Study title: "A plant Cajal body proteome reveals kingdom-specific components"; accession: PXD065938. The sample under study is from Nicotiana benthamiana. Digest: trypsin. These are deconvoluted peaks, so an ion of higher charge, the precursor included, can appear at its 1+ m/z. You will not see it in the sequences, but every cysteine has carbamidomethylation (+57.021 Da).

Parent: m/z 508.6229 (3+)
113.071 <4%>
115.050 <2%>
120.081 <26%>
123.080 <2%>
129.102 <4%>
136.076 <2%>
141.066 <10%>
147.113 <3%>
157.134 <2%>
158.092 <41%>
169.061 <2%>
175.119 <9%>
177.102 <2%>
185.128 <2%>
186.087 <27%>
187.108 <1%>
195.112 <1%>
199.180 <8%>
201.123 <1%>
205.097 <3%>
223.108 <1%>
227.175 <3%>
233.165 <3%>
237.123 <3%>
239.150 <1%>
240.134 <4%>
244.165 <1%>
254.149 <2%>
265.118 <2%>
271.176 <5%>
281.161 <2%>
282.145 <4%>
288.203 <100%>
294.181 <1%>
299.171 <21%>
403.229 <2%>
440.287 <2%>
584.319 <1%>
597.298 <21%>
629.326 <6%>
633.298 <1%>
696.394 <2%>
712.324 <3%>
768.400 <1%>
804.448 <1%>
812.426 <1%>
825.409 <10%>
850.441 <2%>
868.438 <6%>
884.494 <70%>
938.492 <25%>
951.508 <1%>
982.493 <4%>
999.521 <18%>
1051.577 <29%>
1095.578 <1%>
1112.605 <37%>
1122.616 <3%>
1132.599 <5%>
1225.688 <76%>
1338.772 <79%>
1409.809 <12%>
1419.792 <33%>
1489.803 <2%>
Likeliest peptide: NALLIDVRPEDLR (very strong)
Chemical formula: C66H114N20O21
Calculated mass: 1522.8467 Da
Error: +0.1 ppm
Intensity explained: 70%
Observed mass: 1522.847 Da
Residues whose order the peaks leave open: V7-R8, P9-E10
Marked peaks: y1 175.12, y2 288.20, y3 403.23, y5 629.33, y7 884.49, y8 999.52, y9 1112.61, y10 1225.69, y11 1338.77, y12 1409.81, b2 186.09, b3 299.17, y6-NH3 768.40, y8-NH3 982.49, y9-NH3 1095.58, b2-NH3 169.06, b3-H2O 281.16, b3-NH3 282.15, a2 158.09, a3 271.18, int(AL-CO) 157.13, int(AL) 185.13, int(LL-CO) 199.18, int(LL) 227.18